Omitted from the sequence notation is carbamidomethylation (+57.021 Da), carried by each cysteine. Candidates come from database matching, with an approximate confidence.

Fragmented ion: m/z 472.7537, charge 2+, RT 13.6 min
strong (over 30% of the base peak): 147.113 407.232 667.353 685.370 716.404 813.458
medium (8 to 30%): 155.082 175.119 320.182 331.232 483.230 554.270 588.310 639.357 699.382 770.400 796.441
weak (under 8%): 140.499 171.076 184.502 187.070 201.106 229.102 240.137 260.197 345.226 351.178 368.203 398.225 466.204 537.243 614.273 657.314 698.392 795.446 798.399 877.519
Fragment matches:
147.113	y1
260.197	y2
331.232	y3
716.404	y7
813.458	y8
407.232	y8²⁺
229.102	b2
614.273	b6
798.399	b8
698.392	y7-H2O
699.382	y7-NH3
795.446	y8-H2O
796.441	y8-NH3
398.225	y8-H2O²⁺
201.106	a2
770.400	a8
155.082	internal PG
187.070	internal DA
368.203	internal PGGR
483.230	internal PGGRD
554.270	internal PGGRDA
What it could be:
1. MPGGRDALK | 99%
Mods: none
Calculated mass: 943.4909 Da
Precursor error: +2.0 ppm
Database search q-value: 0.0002
From protein: Collagen alpha-1(VI) chain (COL6A1, P12109)
Protein positions: 106-114
Protein's organism: Homo sapiens
Order not shown by the fragments: G3-D6

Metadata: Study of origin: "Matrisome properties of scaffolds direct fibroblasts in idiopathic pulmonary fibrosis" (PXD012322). This one is from Homo sapiens. Recorded for this sample: clinical group: healthy. Proteins were cut into peptides with trypsin. The fragmentation method was HCD, and the measurements were made on Q Exactive.